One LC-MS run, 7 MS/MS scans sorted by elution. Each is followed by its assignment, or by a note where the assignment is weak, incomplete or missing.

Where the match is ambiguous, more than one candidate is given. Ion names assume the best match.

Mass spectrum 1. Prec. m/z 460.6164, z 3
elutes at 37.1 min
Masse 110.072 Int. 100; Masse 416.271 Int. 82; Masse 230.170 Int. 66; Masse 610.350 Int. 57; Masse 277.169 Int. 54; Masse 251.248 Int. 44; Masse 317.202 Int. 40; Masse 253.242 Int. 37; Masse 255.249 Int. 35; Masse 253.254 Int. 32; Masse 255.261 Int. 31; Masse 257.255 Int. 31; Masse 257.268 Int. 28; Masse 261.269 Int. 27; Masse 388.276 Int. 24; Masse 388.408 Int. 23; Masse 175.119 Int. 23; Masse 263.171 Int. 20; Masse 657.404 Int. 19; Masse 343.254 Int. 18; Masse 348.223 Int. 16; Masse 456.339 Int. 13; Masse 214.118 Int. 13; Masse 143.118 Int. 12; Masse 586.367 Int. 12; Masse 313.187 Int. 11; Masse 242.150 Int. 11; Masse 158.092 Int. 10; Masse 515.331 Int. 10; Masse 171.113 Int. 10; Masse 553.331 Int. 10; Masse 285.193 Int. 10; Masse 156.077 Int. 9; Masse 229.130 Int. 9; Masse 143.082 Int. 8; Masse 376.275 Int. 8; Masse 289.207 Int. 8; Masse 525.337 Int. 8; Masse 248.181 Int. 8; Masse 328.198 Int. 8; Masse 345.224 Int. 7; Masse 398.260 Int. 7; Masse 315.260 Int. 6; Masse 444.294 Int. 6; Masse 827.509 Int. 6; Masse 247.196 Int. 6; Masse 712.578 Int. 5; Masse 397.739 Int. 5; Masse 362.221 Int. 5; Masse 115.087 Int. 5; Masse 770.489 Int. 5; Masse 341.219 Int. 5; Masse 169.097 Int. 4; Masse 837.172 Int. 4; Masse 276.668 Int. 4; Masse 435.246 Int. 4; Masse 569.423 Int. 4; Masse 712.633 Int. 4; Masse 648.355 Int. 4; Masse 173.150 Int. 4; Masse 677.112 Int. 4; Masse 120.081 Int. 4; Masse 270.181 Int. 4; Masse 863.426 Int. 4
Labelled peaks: y1 +R = 175.119, y3 +VA = 345.224, y4 +V = 444.294, y5 +A = 515.331, y6 +A = 586.367, y7 +A = 657.404, y8 +I = 770.489, y9 +G = 827.509, b1 +[+229.1629]-S = 317.202, b2 +V = 416.271, b3 +H = 553.331, b3²⁺ = 277.169, b4 +G = 610.350, b5²⁺ +I = 362.221, b6²⁺ +A = 397.739, y1-NH3 = 158.092, y2-NH3 = 229.130, y3-NH3 = 328.198, b2-H2O = 398.260, a1 = 289.207, a2 = 388.276, a3 = 525.337, internal-AA-CO = 115.087, internal-AA = 143.082, internal-GI-CO = 143.118, internal-GI = 171.113, internal-AAA = 214.118, internal-GIA = 242.150, internal-AVV = 270.181, internal-GIAA = 313.187, internal-AAVV = 341.219, immonium H = 110.072, whole tag = 230.170
Peptide matches:
1. [+229.1629]-SVHGIAAAVVAR - very strong
Formula: C58[13C]4H107N18[15N]O16
Measured neutral mass: 1378.827 Da

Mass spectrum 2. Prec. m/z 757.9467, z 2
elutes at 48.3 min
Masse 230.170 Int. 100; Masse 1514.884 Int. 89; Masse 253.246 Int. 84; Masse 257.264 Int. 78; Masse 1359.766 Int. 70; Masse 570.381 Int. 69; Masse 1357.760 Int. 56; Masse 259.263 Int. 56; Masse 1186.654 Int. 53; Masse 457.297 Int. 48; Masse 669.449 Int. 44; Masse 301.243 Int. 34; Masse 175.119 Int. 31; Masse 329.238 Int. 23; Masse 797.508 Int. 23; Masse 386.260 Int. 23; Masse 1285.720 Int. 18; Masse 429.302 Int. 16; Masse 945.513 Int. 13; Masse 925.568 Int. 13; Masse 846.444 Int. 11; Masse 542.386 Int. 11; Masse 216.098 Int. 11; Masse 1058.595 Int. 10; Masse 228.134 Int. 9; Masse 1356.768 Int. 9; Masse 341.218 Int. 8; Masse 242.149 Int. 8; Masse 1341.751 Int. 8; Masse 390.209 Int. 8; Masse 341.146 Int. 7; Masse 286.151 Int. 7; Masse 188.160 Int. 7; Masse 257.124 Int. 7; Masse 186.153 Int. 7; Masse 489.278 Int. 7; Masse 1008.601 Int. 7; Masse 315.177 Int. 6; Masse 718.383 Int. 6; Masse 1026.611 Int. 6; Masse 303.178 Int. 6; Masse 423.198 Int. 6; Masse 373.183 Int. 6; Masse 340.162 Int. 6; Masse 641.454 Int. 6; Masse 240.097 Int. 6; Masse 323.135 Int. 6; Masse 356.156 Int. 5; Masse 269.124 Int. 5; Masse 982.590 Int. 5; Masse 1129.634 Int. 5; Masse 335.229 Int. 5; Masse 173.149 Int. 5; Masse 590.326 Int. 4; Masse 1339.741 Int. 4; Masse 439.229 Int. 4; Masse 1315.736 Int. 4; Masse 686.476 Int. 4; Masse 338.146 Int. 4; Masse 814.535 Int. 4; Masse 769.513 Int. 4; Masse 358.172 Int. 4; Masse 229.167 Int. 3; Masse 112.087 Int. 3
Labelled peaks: y1 +R = 175.119, y2 +Q = 303.178, y3 +S = 390.209, y4 +V = 489.278, y5 +T = 590.326, y6 +Q = 718.383, y7 +Q = 846.444, y8 +V = 945.513, y9 +L = 1058.595, y10 +A = 1129.634, y11 +G = 1186.654, b1 +[+229.1629]-V = 329.238, b2 +G = 386.260, b3 +A = 457.297, b4 +L = 570.381, b5 +V = 669.449, b6 +Q = 797.508, b7 +Q = 925.568, b8 +T = 1026.611, y2-NH3 = 286.151, y3-NH3 = 373.183, b8-H2O = 1008.601, a1 = 301.243, a3 = 429.302, a4 = 542.386, a5 = 641.454, a6 = 769.513, precursor = 1514.884, internal-GAL = 242.149, internal-QQT-H2O = 340.162, internal-LVQ = 341.218, internal-QQT = 358.172, immonium R-NH3 = 112.087, whole tag = 230.170
Peptide matches:
1. [+229.1629]-VGALVQQTVSQR - very strong
Formula: C62[13C]4H116N19[15N]O20
Measured neutral mass: 1513.879 Da

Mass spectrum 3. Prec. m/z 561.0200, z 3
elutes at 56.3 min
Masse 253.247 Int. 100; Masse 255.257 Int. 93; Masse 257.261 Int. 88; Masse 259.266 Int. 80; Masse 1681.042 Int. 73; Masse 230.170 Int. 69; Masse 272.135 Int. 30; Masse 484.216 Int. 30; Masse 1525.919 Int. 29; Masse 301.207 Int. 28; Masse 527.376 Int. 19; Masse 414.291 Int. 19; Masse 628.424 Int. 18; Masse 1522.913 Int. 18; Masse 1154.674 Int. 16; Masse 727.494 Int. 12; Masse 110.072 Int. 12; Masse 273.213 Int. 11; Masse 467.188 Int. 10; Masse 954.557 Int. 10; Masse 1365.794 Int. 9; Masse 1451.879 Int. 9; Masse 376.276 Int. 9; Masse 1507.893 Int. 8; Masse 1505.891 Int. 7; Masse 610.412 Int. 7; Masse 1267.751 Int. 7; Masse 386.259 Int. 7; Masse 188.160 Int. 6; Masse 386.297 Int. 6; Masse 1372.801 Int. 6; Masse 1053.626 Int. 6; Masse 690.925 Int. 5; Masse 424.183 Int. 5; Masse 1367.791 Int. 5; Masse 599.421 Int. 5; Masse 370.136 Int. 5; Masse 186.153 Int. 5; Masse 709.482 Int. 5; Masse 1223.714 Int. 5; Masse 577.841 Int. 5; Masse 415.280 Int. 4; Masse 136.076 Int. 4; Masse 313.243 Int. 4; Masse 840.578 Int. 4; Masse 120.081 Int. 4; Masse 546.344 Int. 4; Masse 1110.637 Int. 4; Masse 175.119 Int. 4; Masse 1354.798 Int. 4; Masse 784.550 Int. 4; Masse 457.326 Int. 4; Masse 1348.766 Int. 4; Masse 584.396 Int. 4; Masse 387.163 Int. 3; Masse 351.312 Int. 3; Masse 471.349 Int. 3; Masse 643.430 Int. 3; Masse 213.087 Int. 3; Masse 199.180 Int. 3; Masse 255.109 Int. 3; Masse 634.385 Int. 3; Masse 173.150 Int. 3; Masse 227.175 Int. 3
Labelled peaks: y1 +R = 175.119, y5 = 954.557, y7 +SL = 1154.674, y7²⁺ = 577.841, y8 +I = 1267.751, y8²⁺ = 634.385, y9²⁺ +L = 690.925, b1 +[+229.1629]-A = 301.207, b2 +L = 414.291, b3 +I = 527.376, b5 +SL = 727.494, b5-H2O = 709.482, a1 = 273.213, a2 = 386.297, precursor = 1681.042, immonium F = 120.081, whole tag = 230.170
Peptide matches:
1. [+229.1629]-ALISLFK[+229.1629]FQR - strong
Formula: C75[13C]8H135N17[15N]2O17
Measured neutral mass: 1680.038 Da

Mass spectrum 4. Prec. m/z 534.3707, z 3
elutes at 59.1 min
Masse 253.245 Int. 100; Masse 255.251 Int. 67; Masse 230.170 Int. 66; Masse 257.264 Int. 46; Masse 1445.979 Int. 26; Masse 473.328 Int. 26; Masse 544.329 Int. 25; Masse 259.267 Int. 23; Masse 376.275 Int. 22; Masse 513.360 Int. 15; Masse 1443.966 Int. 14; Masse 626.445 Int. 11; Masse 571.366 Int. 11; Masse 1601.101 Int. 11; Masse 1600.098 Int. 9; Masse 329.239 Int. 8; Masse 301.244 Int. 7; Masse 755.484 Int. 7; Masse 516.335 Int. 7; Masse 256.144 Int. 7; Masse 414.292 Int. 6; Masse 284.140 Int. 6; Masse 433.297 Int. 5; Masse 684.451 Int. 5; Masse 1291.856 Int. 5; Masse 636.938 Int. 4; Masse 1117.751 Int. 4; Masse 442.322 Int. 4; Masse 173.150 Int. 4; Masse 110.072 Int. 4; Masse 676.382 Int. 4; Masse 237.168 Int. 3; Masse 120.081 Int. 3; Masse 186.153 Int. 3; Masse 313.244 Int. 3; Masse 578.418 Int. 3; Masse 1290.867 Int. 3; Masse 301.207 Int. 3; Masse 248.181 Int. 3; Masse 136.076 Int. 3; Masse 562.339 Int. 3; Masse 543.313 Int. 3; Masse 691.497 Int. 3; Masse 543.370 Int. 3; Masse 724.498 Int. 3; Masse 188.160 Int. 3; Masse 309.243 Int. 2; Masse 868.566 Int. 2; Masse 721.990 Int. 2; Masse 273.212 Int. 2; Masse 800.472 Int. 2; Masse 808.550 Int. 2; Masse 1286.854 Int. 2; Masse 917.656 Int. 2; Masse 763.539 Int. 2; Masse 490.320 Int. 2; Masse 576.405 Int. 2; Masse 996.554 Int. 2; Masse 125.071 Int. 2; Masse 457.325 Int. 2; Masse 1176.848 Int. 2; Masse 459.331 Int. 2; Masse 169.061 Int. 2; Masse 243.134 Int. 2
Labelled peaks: y1 +K[+229.1629] = 376.275, y4 +ALK[+229.1629] = 917.656, y4²⁺ = 459.331, y7²⁺ +LEL = 636.938, b1 +[+229.1629]-V = 329.239, b2 +L = 442.322, b3 +E = 571.366, b4 +L = 684.451, b5 +A = 755.484, b6 +L = 868.566, a1 = 301.244, a3 = 543.370, precursor = 1601.101, whole tag = 230.170
Peptide matches:
1. [+229.1629]-VLELALK[+229.1629]K[+229.1629] - strong
Formula: C67[13C]12H140N13[15N]3O17
Measured neutral mass: 1600.090 Da
Looks chimeric with: [+229.1629]-AIVIVTVNEGK[+229.1629], 3+, precursor 534.34. Ions: b2 = 414.292, y2 = 433.297, b3 = 513.360, y3 = 562.339, b4 = 626.445, y4 = 676.382

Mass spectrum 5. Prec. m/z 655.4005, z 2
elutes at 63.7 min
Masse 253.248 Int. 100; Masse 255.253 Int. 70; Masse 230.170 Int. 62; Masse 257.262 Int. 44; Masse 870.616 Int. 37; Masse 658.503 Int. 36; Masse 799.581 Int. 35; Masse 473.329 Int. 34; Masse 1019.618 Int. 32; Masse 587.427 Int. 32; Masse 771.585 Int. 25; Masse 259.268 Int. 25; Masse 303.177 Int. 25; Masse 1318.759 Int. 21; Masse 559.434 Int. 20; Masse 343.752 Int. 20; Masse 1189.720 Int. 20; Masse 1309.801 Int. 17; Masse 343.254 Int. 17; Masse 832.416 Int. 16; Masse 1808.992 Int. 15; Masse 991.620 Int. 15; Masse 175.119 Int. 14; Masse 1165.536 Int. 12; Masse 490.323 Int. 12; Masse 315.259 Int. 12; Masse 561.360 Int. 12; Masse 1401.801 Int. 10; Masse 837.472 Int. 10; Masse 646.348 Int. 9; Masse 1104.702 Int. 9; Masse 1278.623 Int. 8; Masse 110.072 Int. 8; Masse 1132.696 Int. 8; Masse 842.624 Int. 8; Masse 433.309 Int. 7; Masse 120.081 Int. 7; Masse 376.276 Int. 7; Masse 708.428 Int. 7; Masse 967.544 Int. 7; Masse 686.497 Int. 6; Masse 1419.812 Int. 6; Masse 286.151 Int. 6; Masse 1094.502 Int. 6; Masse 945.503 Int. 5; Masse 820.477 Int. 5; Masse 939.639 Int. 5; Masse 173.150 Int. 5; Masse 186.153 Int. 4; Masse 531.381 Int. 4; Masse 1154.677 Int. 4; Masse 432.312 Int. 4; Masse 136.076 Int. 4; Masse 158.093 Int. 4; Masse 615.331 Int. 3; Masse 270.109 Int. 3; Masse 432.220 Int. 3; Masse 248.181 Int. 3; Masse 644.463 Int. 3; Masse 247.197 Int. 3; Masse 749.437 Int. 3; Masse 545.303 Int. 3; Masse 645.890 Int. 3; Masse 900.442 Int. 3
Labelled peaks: y1 +K[+229.1629] = 376.276, y2 +P = 473.329, y4 +FE = 749.437, y5 +A = 820.477, y6 +F = 967.544, b1 +[+229.1629]-I = 343.254, b2 +F = 490.323, b3 +A = 561.360, b4 +F = 708.428, b5 +E = 837.472, a1 = 315.259, immonium F = 120.081, whole tag = 230.170
Peptide matches:
1. [+229.1629]-IFAFEPK[+229.1629] - strong
Formula: C59[13C]8H102N10[15N]2O14
Measured neutral mass: 1308.786 Da

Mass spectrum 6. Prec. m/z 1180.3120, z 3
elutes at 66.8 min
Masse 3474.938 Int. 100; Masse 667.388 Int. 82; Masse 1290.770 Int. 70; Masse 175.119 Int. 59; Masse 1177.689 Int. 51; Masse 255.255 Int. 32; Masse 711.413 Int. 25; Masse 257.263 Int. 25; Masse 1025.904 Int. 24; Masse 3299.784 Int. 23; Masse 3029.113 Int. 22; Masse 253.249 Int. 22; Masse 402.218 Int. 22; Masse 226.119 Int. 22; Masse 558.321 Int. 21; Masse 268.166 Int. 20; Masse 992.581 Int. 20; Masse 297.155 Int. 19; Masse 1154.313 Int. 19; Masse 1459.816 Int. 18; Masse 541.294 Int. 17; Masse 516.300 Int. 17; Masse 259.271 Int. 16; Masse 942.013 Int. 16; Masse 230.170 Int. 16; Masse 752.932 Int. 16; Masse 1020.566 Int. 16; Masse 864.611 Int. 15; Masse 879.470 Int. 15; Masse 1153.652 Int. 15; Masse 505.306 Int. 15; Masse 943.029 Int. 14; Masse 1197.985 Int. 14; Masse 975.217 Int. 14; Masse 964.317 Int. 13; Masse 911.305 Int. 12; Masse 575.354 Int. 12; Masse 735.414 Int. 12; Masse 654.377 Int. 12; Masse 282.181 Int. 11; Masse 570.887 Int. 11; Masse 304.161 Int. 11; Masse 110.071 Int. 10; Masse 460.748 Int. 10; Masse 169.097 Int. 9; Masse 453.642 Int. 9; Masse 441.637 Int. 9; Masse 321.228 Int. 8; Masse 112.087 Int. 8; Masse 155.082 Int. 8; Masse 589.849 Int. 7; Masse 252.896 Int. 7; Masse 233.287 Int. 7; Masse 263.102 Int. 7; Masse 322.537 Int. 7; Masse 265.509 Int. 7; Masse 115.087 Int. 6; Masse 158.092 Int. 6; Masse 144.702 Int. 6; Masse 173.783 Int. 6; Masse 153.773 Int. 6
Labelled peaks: y1 +R = 175.119, y2 +E = 304.161, y5 +LLH = 667.388, y7 +PD = 879.470, b2 +[+229.1629]-GD = 402.218, b3 +R = 558.321, b8²⁺ = 505.306, b10 +PA = 1177.689, b11 +L = 1290.770, b12²⁺ +M = 711.413, y1-NH3 = 158.092, b3-NH3 = 541.294, b4-NH3 = 654.377, b8-NH3 = 992.581, internal-GAP = 226.119, internal-PLG = 268.166, internal-PAL = 282.181, internal-PQA = 297.155, immonium H = 110.071, immonium R-NH3 = 112.087, whole tag = 230.170
Peptide matches:
1. [+229.1629]-GDRLPLGAPALMM[+15.9949]SPQAVSPGLVRPDLLHER - moderate
2. [+229.1629]-GDRLPLGAPALM[+15.9949]MSPQAVSPGLVRPDLLHER - very weak
The peaks do not settle the modification site.
Measured neutral mass: 3537.914 Da

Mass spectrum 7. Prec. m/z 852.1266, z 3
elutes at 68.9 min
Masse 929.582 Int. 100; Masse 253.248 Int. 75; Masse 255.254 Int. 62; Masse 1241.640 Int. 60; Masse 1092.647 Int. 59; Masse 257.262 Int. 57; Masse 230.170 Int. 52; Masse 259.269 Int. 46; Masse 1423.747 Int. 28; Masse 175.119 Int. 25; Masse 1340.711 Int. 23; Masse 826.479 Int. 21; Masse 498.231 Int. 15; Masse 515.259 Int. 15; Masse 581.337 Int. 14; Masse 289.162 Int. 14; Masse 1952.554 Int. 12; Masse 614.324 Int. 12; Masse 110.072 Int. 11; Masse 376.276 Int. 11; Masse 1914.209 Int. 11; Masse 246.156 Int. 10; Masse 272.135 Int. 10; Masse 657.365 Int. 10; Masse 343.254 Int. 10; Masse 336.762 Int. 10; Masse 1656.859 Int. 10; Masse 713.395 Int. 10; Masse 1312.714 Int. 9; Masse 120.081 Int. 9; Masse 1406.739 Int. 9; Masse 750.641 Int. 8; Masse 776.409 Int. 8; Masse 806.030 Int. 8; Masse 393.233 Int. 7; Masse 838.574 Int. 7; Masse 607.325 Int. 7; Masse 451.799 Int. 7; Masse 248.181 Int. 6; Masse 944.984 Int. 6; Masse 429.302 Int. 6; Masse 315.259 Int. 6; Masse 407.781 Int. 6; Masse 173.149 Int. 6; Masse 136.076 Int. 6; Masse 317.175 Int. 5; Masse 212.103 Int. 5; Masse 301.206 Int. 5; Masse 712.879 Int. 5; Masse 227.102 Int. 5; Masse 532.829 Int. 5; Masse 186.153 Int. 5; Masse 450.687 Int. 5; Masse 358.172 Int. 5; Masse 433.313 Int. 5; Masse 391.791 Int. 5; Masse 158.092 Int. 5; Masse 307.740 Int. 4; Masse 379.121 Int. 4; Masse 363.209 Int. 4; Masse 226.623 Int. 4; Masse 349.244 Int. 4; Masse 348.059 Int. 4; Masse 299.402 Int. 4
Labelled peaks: y1 +R = 175.119, y2 +N = 289.162, y4 +PE = 515.259, y5 +V = 614.324, y6 +V = 713.395, y7 +I = 826.479, y11²⁺ = 657.365, b3²⁺ +[+229.1629]-K[+229.1629]IN = 407.781, b4 +D = 929.582, b5 +Y = 1092.647, b6 +C[+45.9877] = 1241.640, b7 +V = 1340.711, y1-NH3 = 158.092, y2-NH3 = 272.135, y4-NH3 = 498.231, b8-CH4SO = 1423.747, a7 = 1312.714, immonium Y = 136.076, whole tag = 230.170
Peptide matches:
1. [+229.1629]-K[+229.1629]INDYC[+45.9877]VM[+15.9949]QLIVVPENR - strong
Measured neutral mass: 2553.358 Da

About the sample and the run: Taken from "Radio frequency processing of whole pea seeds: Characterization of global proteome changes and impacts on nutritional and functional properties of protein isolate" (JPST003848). Source organism: Lathyrus oleraceus subsp. oleraceus. Sample conditions: material: seed protein isolate. Protease for the digest: trypsin. The spectra were recorded on Q Exactive.